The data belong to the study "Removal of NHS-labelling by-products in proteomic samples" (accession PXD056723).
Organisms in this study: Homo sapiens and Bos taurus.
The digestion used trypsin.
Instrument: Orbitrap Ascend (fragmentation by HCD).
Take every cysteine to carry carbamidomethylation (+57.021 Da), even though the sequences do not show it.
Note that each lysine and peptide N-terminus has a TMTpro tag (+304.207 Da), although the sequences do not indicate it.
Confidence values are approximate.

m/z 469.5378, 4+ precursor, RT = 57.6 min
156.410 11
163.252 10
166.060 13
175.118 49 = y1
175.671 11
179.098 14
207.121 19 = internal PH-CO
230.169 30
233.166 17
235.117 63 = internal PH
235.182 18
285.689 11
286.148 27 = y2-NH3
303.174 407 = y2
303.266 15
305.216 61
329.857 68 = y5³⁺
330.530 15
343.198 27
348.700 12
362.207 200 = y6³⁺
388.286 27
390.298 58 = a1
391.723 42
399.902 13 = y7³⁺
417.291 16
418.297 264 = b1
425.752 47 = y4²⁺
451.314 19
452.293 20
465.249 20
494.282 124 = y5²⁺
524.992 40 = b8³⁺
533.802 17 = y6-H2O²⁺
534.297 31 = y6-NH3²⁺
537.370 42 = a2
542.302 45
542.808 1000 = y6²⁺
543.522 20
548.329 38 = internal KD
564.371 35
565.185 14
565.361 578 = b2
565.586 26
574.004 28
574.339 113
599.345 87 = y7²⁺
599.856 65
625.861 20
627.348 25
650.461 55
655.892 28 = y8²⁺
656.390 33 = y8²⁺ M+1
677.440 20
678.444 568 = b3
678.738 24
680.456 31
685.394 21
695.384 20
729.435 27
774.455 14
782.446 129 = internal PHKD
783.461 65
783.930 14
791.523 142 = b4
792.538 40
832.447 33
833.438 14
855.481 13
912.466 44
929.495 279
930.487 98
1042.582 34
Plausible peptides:
  LFLLPHKDQR (confidence 0.99)
Calculated monoisotopic mass: 1874.1387 Da
Error: -8.9 ppm
Explained intensity: 71%
Backbone bonds with an ion: 8 of 9
Neutral mass: 1874.122 Da